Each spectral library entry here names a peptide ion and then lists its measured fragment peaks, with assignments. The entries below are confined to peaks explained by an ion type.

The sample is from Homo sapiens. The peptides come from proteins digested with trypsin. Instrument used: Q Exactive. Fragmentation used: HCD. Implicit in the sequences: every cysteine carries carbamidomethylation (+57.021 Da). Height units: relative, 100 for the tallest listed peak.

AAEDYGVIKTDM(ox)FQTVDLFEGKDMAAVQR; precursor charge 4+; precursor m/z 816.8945
102.055, 31% "immonium E";
115.087, 85% "a2";
120.081, 33% "immonium F";
136.076, 31% "immonium Y";
143.081, 100% "b2";
175.119, 23% "y1";
201.087, 18% "AE internal";
227.066, 16% "ED-H2O internal";
242.186, 16% "IK internal";
245.077, 28% "ED internal";
272.124, 23% "b3";
316.114, 24% "AED internal";
320.160, 14% "YGV internal";
336.119, 17% "DYG internal";
387.151, 32% "b4";
435.187, 15% "DYGV internal";
473.283, 18% "y4";
488.255, 21% "y9++";
544.319, 24% "y5";
626.310, 23% "y11++";
675.360, 41% "y6";
682.853, 29% "y12++";
740.365, 27% "y13++";
789.901, 14% "y14++";
790.388, 74% "y7";
840.423, 35% "y15++";
853.756, 18% "y22+++";
854.091, 32% "y22+++ 13C";
895.942, 14% "y16-NH3++";
905.787, 27% "y24+++";
906.120, 55% "y24+++ 13C";
918.482, 16% "y8";
960.141, 15% "y25+++";
960.473, 32% "y25+++ 13C";
975.502, 72% "y9";
998.485, 14% "y26+++";
998.817, 30% "y26+++ 13C";
1104.546, 53% "y10";
1127.542, 14% "y20-CH4SO++";
1159.542, 22% "y20++";
1251.614, 39% "y11";
1364.700, 15% "y12";
1479.724, 24% "y13"
Match confidence: high, 99%

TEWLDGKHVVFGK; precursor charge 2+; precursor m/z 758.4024
129.102, 21% "y1-H2O";
130.086, 7% "y1-NH3";
147.113, 15% "y1";
159.091, 100% "immonium W";
186.124, 10% "y2-H2O";
203.102, 37% "a2";
204.134, 40% "y2";
231.097, 46% "b2";
237.134, 4% "HV internal";
272.175, 17% "WL-CO internal";
300.170, 5% "WL internal";
336.203, 4% "HVV internal";
351.202, 56% "y3";
415.197, 9% "WLD internal";
417.176, 39% "b3";
422.250, 5% "GKHV internal";
450.271, 26% "y4";
493.773, 4% "y9++";
530.260, 6% "b4";
549.339, 10% "y5";
634.843, 9% "y11-NH3++";
643.355, 38% "y11++";
645.286, 4% "b5";
686.397, 23% "y6";
707.876, 4% "y12++";
708.377, 5% "y12++ 13C";
814.490, 5% "y7";
871.513, 27% "y8";
949.451, 20% "b8-H2O";
968.538, 4% "y9-H2O";
986.540, 53% "y9";
1038.534, 4% "a9";
1066.530, 14% "b9";
1099.623, 34% "y10";
1165.597, 17% "b10";
1285.703, 19% "y11";
1312.669, 7% "b11"
Match confidence: high, 99%

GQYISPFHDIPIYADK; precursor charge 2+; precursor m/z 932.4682
110.071, 21% "immonium H";
120.081, 26% "immonium F";
129.102, 78% "y1-H2O";
130.086, 19% "y1-NH3";
136.076, 37% "immonium Y";
147.113, 42% "y1";
169.061, 15% "b2-NH3";
183.149, 10% "IP-CO internal";
186.087, 100% "b2";
201.123, 8% "IS internal";
211.144, 14% "IP internal";
249.159, 16% "YI-CO internal";
262.140, 34% "y2";
277.154, 8% "YI internal";
333.177, 32% "y3";
349.150, 77% "b3";
364.186, 10% "YIS internal";
374.207, 13% "PIY internal";
496.240, 41% "y4";
536.276, 16% "y9++";
560.271, 13% "PIYAD internal";
610.298, 20% "PFHDI internal";
658.338, 20% "y11++";
701.853, 24% "y12++";
706.375, 91% "y6";
819.459, 22% "y7";
839.924, 9% "y14++";
840.428, 11% "y14++ 13C";
934.488, 16% "y8";
1045.472, 22% "b9";
1071.547, 20% "y9";
1130.558, 10% "a10";
1158.554, 32% "b10";
1315.666, 48% "y11";
1368.699, 14% "b12";
1369.693, 14% "b12 13C";
1402.699, 41% "y12"
Match confidence: high, 99%